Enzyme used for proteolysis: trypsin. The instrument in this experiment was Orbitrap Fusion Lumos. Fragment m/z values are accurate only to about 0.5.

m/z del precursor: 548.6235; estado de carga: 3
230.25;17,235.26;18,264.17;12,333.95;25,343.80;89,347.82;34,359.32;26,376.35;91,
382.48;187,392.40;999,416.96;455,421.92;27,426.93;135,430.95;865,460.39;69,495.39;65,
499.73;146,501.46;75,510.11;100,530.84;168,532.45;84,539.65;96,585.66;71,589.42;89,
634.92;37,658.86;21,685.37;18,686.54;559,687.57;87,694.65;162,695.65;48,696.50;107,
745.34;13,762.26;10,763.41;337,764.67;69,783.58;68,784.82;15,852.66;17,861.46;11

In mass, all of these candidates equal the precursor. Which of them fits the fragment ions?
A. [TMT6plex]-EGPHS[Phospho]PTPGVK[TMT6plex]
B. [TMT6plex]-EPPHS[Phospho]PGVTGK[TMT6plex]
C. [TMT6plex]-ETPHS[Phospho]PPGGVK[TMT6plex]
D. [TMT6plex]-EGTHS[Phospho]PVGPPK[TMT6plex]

Candidate C. Compare the matched b and y ions: 5 for A, 3 for B, 15 for C and 4 for D.

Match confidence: very high
Fragment assignments:
343.80,y5 2+
347.82,b4 2+
359.32,b1
376.35,y1
382.48,b5-H3PO4 2+
392.40,y6 2+
426.93,y7-H3PO4 2+
430.95,b6-H3PO4 2+
460.39,b2
495.39,y8-H3PO4 2+
532.45,y3
589.42,y4
686.54,y5
687.57,y5 13C
763.41,b5-H3PO4
783.58,y6
852.66,y7-H3PO4
861.46,b5